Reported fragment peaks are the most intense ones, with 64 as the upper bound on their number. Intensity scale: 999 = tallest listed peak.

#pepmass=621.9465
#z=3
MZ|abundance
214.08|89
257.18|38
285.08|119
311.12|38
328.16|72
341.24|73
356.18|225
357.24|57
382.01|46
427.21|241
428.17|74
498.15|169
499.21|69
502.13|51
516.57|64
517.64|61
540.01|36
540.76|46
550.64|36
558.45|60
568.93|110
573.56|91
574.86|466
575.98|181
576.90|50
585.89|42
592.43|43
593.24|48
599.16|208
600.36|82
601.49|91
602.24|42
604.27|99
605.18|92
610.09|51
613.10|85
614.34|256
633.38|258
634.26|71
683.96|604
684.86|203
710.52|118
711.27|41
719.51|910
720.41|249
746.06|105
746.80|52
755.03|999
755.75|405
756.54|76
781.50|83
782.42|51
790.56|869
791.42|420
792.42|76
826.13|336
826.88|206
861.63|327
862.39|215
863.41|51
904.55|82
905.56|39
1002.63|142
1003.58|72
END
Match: AAAAAAATDANDRAEDM(+15.99)GR 99%
Modified residues: oxidation on M17
Precursor error: -0.0 ppm
Protein's organism: Chlamydomonas reinhardtii
Neutral mass: 1862.818 Da
Residues whose order the peaks leave open: D9-R13, A14-R19
Fragment ions: 214.08 b3 or y2-18 | 285.08 b4 | 356.18 b5 | 357.24 b5 13C | 427.21 b6 | 428.17 b6 13C | 498.15 b7 | 499.21 b7 13C | 574.86 y17^3 | 585.89 b13^2 | 599.16 b8 | 600.36 b8 13C | 633.38 y11^2 | 683.96 y12^2 | 719.51 y13^2 | 755.03 y14^2 | 781.50 y15-18^2 | 790.56 y15^2 | 826.13 y16^2 | 861.63 y17^2

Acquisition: Organism(s): Chlamydomonas reinhardtii. Sample details: run type: fraction series; strain: UTEX 2337 (cell wall-less); material: whole cells; extract: nuclear extract (CelLytic PN kit); method: size exclusion fractionation (BioSep-SEC-s4000), Orbitrap Fusion; fraction: 14. The protease used was trypsin. Fragments were measured at unit resolution, so match them within 0.5 m/z.